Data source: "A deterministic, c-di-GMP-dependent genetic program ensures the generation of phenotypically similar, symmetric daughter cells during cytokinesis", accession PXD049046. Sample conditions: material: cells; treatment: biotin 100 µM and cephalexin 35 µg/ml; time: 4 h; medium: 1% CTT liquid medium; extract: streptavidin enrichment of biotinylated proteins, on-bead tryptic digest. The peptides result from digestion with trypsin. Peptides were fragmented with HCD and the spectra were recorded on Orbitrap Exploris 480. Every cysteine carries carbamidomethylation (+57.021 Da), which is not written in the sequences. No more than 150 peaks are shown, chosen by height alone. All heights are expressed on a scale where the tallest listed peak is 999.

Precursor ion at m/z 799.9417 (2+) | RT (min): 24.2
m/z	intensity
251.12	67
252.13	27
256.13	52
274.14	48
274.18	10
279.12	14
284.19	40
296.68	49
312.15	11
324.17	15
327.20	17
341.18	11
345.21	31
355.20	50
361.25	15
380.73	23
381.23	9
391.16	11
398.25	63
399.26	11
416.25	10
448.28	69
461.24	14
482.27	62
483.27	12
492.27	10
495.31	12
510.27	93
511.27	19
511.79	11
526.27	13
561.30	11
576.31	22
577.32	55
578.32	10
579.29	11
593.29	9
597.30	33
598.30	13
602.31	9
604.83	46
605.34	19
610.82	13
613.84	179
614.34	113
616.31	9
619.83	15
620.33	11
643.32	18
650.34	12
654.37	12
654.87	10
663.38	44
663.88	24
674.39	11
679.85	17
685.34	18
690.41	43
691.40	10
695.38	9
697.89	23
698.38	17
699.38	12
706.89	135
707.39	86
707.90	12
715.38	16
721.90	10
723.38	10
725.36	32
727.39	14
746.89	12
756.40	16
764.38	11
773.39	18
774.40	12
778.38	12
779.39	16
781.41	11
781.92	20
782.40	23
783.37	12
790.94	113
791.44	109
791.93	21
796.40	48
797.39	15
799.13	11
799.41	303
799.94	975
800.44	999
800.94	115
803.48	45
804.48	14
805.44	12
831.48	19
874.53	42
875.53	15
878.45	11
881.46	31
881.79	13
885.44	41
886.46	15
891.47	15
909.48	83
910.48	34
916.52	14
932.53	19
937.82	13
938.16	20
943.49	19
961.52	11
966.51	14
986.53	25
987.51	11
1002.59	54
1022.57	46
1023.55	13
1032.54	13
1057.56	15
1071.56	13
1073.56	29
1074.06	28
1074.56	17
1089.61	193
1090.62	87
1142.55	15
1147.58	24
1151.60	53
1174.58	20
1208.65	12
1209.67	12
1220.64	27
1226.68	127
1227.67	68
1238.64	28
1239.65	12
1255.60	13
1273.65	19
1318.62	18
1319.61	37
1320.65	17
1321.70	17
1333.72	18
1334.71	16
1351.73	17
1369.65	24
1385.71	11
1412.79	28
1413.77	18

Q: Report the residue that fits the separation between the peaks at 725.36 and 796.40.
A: Between the peaks lies a gap of 71.04, matching alanine (A), for which the residue mass is 71.04.

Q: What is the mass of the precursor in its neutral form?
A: 1597.869 Da, which is the difference m/z − 1.00728 multiplied by 2.

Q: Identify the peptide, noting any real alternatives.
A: SVSVHSQAIIESLTK
Conf.: 99%

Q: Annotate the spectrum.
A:
256.13,b3-H2O
274.14,b3
324.17,int. SVH
355.20,b4-H2O
361.25,y3
448.28,y4
482.27,a5
510.27,b5
511.27,b5 13C
511.79,b10(2+)
576.31,b11(2+)
577.32,y5
578.32,y5 13C
579.29,b6-H2O
597.30,b6
604.83,y11-H2O(2+)
605.34,y11-H2O(2+) 13C
610.82,b12-H2O(2+)
613.84,y11(2+)
614.34,y11(2+) 13C
619.83,b12(2+)
620.33,b12(2+) 13C
654.37,y12-H2O(2+)
654.87,y12-H2O(2+) 13C
663.38,y12(2+)
663.88,y12(2+) 13C
690.41,y6
697.89,y13-H2O(2+)
698.38,y13-NH3(2+)
706.89,y13(2+)
707.39,y13(2+) 13C
707.90,y13(2+) 13C2
725.36,b7
778.38,b8-H2O
790.94,precursor-H2O(2+)
791.44,precursor-H2O(2+) 13C
796.40,b8
797.39,b8 13C
799.94,precursor(2+)
800.44,precursor(2+) 13C
800.94,precursor(2+) 13C2
803.48,y7
804.48,y7 13C
874.53,y8
875.53,y8 13C
891.47,b9-H2O
909.48,b9
910.48,b9 13C
1002.59,y9
1022.57,b10
1089.61,y10
1090.62,y10 13C
1151.60,b11
1208.65,y11-H2O
1209.67,y11-NH3
1220.64,b12-H2O
1226.68,y11
1238.64,b12
1239.65,b12 13C
1333.72,b13-H2O
1351.73,b13
1412.79,y13